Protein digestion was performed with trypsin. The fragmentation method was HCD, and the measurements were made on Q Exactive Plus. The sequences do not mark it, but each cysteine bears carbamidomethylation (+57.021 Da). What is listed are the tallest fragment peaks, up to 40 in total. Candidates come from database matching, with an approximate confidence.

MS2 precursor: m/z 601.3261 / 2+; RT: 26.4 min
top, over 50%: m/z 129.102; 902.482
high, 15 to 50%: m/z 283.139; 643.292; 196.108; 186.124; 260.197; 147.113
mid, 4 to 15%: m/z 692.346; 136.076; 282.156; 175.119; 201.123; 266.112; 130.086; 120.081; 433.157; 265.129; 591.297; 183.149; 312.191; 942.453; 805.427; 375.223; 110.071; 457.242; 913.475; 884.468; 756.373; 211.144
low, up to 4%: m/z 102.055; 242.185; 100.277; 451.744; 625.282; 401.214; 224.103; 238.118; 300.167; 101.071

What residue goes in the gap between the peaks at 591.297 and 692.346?
Spacing 101.049 -> threonine (T), residue mass 101.048.

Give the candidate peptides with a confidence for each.
NGKPITSEDIK
Confidence in the match: very high, 99%

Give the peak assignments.
E immonium 102.055, y1-H2O 129.102, y1-NH3 130.086, y1 147.113, PI-CO internal 183.149, GK internal 186.124, PI internal 211.144, y2-H2O 242.185, y2 260.197, b3-H2O 282.156, b3-NH3 283.139, b3 300.167, PIT internal 312.191, y3 375.223, TSED internal 433.157, y8²⁺ 451.744, y5 591.297, PITSED internal 643.292, y6 692.346, y7 805.427, y8-H2O 884.468, y8 902.482, b9 942.453

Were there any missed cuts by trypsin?
Missed cleavages: none.

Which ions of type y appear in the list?
y1, y2, y3, y5, y6, y7 and y8.